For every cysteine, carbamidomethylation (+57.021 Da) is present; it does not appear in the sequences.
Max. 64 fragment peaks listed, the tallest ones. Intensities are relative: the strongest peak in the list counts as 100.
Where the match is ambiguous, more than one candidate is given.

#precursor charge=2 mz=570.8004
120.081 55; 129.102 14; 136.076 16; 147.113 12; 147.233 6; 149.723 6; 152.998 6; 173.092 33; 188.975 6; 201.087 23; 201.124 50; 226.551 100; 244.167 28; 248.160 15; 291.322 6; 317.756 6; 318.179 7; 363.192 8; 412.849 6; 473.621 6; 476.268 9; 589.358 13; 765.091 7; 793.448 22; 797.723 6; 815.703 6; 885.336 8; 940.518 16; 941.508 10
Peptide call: AEFGFLLDTK [99%]
Chemical formula: C54H81N11O16 | Monoisotopic mass: 1139.5863 Da | Explained intensity: 44% | Order not fixed by the main ion series: A1-E2, G4-F5
Peak annotations: 120.081: imm. F, 173.092: a2, 201.087: b2, 793.448: y7, 940.518: y8, 248.160: y2, 129.102: y1-H2O, 589.358: y5, 147.113: y1, 476.268: y4, 363.192: y3

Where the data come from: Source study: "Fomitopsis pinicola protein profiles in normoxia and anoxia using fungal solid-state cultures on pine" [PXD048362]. Source organism: Fomitopsis pinicola. The proteins were cleaved with trypsin. The peptides were measured on Orbitrap Exploris 480.